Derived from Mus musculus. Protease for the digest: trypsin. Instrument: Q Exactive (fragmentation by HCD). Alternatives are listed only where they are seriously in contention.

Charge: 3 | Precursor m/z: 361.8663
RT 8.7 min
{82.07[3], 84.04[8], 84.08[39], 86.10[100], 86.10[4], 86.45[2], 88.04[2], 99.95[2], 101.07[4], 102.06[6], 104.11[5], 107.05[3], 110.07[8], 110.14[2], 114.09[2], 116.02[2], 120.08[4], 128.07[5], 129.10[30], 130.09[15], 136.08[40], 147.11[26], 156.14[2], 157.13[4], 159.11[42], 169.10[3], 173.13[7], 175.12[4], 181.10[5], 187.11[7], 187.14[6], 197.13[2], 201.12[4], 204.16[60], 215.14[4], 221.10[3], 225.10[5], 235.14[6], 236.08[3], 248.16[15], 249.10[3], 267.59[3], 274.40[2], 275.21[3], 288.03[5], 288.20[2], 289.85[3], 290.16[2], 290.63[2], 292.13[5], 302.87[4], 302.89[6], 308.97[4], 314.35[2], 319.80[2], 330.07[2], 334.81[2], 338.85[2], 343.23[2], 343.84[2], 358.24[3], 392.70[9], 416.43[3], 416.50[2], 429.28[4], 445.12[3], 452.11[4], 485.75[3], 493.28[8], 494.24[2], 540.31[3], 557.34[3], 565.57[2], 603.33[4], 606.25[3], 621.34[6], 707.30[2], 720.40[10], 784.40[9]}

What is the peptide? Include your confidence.
LSVYQAM(ox)KK
Conf.: firm
Alternative assignments: none

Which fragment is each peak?
immonium Q-17: 84.04
immonium K-17: 84.08
immonium L/I: 86.10
immonium Q: 101.07
y1-18: 129.10
y1-17: 130.09
immonium Y: 136.08
y1: 147.11
a2: 173.13
b2: 201.12
y2: 275.21
y3-64: 358.24
y6(2+): 392.70
y4-64: 429.28
y8(2+): 485.75
y4: 493.28
y5-64: 557.34
y5: 621.34
y6-64: 720.40
y6: 784.40